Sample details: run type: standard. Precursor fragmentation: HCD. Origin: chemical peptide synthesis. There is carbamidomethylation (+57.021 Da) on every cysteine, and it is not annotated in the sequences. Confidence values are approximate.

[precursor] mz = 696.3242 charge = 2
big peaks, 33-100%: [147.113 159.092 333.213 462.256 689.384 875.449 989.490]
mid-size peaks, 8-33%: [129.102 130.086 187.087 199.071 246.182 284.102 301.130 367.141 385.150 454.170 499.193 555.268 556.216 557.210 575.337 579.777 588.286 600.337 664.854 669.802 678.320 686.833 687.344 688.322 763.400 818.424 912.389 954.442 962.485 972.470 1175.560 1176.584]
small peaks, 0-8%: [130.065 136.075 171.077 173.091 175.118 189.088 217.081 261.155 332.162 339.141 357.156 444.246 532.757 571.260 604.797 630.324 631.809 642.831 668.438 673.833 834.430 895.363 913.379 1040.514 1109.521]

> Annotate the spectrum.
y1 +K at 147.113 | y2 +V at 246.182 | y3 +S at 333.213 | y4 +E at 462.256 | y5 +I at 575.337 | y6 +N at 689.384 | y7 +E at 818.424 | y8 +G at 875.449 | y9 +N at 989.490 | y10 +W at 1175.560 | y10^2 at 588.286 | y11^2 +S at 631.809 | b2 +ES at 217.081 | y1-H2O at 129.102 | y1-NH3 at 130.086 | y4-H2O at 444.246 | y9-NH3 at 972.470 | y10-NH3^2 at 579.777 | b2-H2O at 199.071 | b3-H2O at 385.150 | b4-H2O at 499.193 | b5-H2O at 556.216 | b8-H2O at 912.389 | b8-NH3 at 913.379 | a2 at 189.088 | internal WN at 301.130 | imm(W) at 159.092

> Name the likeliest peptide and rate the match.
ESWNGENIESVK
Confidence: 99%

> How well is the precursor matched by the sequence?
Since the calculated m/z is 696.3255, the error works out to -1.9 ppm.

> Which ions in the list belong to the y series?
y1, y2, y3, y4, y5, y6, y7, y8, y9, y10 and y11.

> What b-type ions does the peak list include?
b2.

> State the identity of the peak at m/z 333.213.
At m/z 333.213 the ion is y3, which denotes the last 3 residues (SVK), charge 1+.